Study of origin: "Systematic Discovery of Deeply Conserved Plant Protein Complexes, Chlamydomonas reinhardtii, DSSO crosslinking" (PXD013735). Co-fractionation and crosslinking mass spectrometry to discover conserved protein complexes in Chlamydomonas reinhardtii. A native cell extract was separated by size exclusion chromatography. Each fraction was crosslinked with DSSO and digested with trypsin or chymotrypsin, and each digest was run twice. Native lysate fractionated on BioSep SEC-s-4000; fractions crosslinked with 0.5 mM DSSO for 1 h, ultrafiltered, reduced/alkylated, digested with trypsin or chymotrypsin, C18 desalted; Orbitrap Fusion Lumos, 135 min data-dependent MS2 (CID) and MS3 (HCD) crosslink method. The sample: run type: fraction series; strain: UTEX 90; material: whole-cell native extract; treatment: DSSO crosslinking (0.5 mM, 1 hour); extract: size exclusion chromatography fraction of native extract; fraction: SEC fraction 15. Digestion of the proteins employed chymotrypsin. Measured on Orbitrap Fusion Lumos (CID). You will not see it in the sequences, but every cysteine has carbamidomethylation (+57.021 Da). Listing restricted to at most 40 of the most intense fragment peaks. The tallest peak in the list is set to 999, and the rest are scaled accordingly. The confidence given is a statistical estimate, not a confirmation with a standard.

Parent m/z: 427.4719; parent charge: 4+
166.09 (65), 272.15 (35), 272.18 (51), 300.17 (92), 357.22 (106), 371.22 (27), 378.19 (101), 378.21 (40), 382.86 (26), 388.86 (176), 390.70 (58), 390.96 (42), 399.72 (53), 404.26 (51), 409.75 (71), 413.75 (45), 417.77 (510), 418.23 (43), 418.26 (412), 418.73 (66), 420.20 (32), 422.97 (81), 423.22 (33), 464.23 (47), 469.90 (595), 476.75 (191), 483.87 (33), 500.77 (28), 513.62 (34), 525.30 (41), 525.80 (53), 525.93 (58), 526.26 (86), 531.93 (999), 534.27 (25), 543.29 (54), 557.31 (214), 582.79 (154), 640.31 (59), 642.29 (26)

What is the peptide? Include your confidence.
LWKDPDTFRPERF
How sure: very high, 99%
Lower-ranked matches: nothing close

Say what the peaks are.
y(1)+ 166.09, b(4)++ 272.15, a(2)+ 272.18, b(2)+ 300.17, b(6)++ 378.19, y(9)+++ 388.86, b(7)-NH3++ 420.20, precursor-H2O++++ 422.97, precursor-H2O++++ iso1 423.22, y(11)+++ 469.90, y(7)++ 476.75, b(4)-NH3+ 526.26, y(12)+++ 531.93, y(8)++ 534.27, b(4)+ 543.29, y(9)++ 582.79, y(10)++ 640.31

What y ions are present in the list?
y1, y7, y8, y9, y10, y11 and y12.

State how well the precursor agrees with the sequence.
Against the calculated m/z of 427.4717, the error is +0.5 ppm.

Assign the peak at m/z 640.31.
m/z 640.31: y(10)++, the last 10 residues (DPDTFRPERF), charge 2+.

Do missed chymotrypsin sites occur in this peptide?
missed=3; after L1, W2 and F8.